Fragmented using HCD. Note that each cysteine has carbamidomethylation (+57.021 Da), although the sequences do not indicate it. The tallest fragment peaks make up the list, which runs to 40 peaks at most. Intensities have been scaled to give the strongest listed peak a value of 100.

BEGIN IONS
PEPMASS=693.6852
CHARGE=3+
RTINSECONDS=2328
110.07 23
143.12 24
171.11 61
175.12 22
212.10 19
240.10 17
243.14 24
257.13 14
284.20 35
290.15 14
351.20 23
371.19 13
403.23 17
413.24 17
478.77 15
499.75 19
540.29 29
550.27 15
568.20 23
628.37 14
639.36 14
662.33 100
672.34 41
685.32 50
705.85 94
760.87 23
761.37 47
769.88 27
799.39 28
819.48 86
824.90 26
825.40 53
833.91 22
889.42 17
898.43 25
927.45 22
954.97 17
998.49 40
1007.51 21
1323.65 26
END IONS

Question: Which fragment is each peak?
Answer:
- 110.07: immonium H
- 143.12: a2
- 171.11: b2
- 175.12: y1
- 243.14: int LE
- 257.13: int QQ
- 284.20: b3
- 290.15: y2
- 371.19: int LEQ
- 403.23: y3
- 413.24: b4
- 499.75: y8++
- 540.29: y4
- 639.36: y5
- 662.33: y11++
- 705.85: y12++
- 760.87: y13-H2O++
- 761.37: y13-NH3++
- 769.88: y13++
- 799.39: y6
- 824.90: y14-H2O++
- 825.40: y14-NH3++
- 833.91: y14++
- 889.42: y15-H2O++
- 898.43: y15++
- 927.45: y7
- 954.97: y16++
- 998.49: y8
- 1323.65: y11

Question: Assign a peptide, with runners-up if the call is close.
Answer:
  VALEQQSPDIAQCVHLDR | 99%

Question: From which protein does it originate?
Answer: S-adenosylmethionine synthase isoform type-1 (MAT1A, Q00266), residues 108 to 125.

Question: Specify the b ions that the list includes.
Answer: b2, b3 and b4.

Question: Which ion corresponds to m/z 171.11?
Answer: The peak at m/z 171.11 is b2: the first 2 residues (VA), charge 1+.

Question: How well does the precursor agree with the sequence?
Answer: That is an error of +5.9 ppm, since the calculated m/z is 693.6811.